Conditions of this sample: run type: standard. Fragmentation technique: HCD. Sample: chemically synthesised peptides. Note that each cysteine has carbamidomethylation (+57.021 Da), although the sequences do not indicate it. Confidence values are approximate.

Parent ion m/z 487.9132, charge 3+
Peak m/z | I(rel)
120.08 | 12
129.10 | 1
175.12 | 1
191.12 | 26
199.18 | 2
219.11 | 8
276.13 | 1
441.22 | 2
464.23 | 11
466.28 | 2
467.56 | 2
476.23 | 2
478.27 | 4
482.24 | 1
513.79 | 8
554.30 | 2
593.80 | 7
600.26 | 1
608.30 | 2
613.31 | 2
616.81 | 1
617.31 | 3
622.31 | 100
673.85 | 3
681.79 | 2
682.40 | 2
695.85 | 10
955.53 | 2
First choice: AFGCASSVKIHER (99%)
PTMs: only the fixed ones | Precursor neutral mass: 1460.718 Da | Order taken from the database: S6-V8, H11-E12
Fragment matches: y1 (175.12); y3 (441.22); y4 (554.30); y5 (682.40); y8 (955.53); y8²⁺ (478.27); y9²⁺ (513.79); y10²⁺ (593.80); y11²⁺ (622.31); y12²⁺ (695.85); y12³⁺ (464.23); b2 (219.11); b3 (276.13); y11-H2O²⁺ (613.31); a2 (191.12); p-NH3³⁺ (482.24); imm F (120.08)